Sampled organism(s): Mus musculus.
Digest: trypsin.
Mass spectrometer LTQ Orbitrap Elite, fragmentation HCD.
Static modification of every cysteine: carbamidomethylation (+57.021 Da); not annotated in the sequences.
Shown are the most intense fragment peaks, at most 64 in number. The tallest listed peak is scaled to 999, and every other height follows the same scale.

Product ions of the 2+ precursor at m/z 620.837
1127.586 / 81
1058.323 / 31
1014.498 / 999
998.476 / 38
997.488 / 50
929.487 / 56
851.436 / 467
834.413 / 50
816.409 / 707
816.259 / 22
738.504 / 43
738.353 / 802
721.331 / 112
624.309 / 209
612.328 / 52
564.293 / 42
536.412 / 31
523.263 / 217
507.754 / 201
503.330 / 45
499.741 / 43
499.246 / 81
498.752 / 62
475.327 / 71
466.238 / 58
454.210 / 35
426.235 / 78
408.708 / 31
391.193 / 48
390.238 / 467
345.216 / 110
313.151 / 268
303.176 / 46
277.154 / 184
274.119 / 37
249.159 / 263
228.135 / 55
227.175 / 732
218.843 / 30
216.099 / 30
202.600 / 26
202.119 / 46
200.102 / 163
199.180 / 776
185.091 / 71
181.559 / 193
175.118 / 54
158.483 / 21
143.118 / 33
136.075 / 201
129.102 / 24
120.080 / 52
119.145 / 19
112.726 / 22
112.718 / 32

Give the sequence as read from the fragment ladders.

The precursor ion at m/z 620.837 carries charge 2+, so its neutral mass is 1239.659 Da.

y series, read from the C-terminus, beginning at water plus a proton (19.018):
y1 175.118: +156.100 = R
y2 303.176: +128.058 = Q
y3 466.238: +163.062 = Y
y4 523.263: +57.025 = G
y5 624.309: +101.046 = T
y6 738.353: +114.044 = N
y7 851.436: +113.083 = L/I
y8 1014.498: +163.062 = Y
y9 1127.586: +113.088 = L/I
From the final y ion to the whole peptide (MH+): 113.08 = L/I

b series, read from the N-terminus, starting from a proton (1.007):
b2 227.175: +226.168 = perhaps L/I + L/I
b3 390.238: +163.063 = Y

Peptide: ILYLNTGYQR | calculated mass: 1239.661 Da. These steps cannot tell L from I.

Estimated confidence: confident
Fragment assignments:
- y8, 1014.498
- y6, 738.353
- a2, 199.180
- b2, 227.175
- y7, 851.436
- b3, 390.238
- int. LY-CO, 249.159
- y4, 523.263
- y5, 624.309
- immonium Y, 136.075
- y8++, 507.754
- int. LY, 277.154
- y6-NH3, 721.331
- y9, 1127.586
- y8-H2O++, 498.752
- y3, 466.238
- int. LN, 228.135
- y1, 175.118
- precursor-NH3++, 612.328
- y7-NH3, 834.413
- y2, 303.176
- y9++, 564.293
- int. NT, 216.099